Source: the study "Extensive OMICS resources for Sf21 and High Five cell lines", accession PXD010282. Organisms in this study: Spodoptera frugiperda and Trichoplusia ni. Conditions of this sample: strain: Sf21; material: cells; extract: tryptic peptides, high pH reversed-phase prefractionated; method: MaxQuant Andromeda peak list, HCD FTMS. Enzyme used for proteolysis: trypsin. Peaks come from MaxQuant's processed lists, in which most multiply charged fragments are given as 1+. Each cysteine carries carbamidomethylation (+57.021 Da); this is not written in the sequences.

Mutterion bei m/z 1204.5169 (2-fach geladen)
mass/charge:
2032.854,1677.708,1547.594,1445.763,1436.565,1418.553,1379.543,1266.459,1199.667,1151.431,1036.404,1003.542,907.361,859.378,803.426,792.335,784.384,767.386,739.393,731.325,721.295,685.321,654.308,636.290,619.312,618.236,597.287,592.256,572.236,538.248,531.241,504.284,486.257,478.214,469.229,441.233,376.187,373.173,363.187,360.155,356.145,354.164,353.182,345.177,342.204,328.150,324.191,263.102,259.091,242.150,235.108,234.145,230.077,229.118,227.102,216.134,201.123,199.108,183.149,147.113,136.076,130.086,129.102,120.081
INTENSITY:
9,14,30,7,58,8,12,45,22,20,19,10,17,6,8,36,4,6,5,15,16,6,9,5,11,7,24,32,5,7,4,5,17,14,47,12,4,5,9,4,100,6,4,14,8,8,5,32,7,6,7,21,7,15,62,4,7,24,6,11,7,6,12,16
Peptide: FDIPEELQGIDDEDAENDESK
How sure: secure, 99%
Lower-ranked matches: n/a
Mods: none | Formula: C100H150N24O45 | Theoretical neutral mass: 2407.0187 Da | Bond coverage: 16 of 20 | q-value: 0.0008 | Measured neutral mass: 2407.019 Da
Identified fragments: [(120.081, "imm F"), (129.102, "y1-H2O"), (130.086, "y1-NH3"), (147.113, "y1"), (199.108, "int. PE-CO"), (201.123, "int. DI-CO"), (216.134, "y2-H2O"), (227.102, "int. PE"), (229.118, "int. DI"), (230.077, "int. ND"), (234.145, "y2"), (235.108, "a2"), (242.150, "int. LQ"), (259.091, "int. EE"), (263.102, "b2"), (345.177, "y3-H2O"), (356.145, "int. PEE"), (363.187, "y3"), (376.187, "b3"), (469.229, "int. IPEE"), (478.214, "y4"), (592.256, "y5"), (597.287, "int. PEELQ"), (654.308, "int. PEELQG"), (721.295, "y6"), (731.325, "b6"), (792.335, "y7"), (907.361, "y8"), (1036.404, "y9"), (1151.431, "y10"), (1266.459, "y11"), (1379.543, "y12"), (1418.553, "y13-H2O"), (1436.565, "y13"), (1547.594, "y14-NH3"), (1677.708, "y15"), (2032.854, "y18")]